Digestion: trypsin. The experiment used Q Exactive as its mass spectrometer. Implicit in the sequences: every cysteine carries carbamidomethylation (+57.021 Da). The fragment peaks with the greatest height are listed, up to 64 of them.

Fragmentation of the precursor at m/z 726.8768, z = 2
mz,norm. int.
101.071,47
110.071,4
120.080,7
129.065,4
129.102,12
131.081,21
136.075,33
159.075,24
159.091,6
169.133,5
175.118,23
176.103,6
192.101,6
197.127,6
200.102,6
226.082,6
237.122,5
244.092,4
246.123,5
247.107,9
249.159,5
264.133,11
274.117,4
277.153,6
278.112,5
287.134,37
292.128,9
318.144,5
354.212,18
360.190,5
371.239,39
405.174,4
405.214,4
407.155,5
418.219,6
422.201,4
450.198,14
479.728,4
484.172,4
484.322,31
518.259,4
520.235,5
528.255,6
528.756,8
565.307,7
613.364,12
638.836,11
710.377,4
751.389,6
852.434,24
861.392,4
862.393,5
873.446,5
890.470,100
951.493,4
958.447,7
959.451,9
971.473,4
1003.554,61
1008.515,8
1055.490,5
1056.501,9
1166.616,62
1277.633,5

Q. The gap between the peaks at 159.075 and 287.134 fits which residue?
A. Subtraction gives 128.059, which matches the residue mass of glutamine (Q) (128.059).

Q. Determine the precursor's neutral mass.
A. 1451.739 Da, from (m/z − 1.00728) × 2.

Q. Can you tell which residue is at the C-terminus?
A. R, arginine.

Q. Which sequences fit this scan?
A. SAQYLYNELPVR
Probability correct: 99%

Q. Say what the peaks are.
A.
101.071,Imm-Q
131.081,a2
136.075,Imm-Y
159.075,b2
169.133,int PV-28
175.118,y1
197.127,int PV
200.102,int AQ
226.082,int NE-18
244.092,int NE
249.159,int YL-28
264.133,int QY-28
277.153,int YL
278.112,int YN
287.134,b3
292.128,int QY
354.212,y3-17
371.239,y3
405.214,int QYL
407.155,int YNE
422.201,a4
450.198,b4
484.322,y4
520.235,int LYNE
613.364,y5
638.836,y10-18(2+)
710.377,y6-17
873.446,y7-17
890.470,y7
1003.554,y8
1166.616,y9

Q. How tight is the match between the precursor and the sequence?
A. Calculation gives m/z 726.8777, hence an error of -1.3 ppm.

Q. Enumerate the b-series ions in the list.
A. b2, b3 and b4.

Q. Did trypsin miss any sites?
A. No missed sites.

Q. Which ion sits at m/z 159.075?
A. Assignment for m/z 159.075: b2, i.e. the first 2 residues (SA), charge 1+.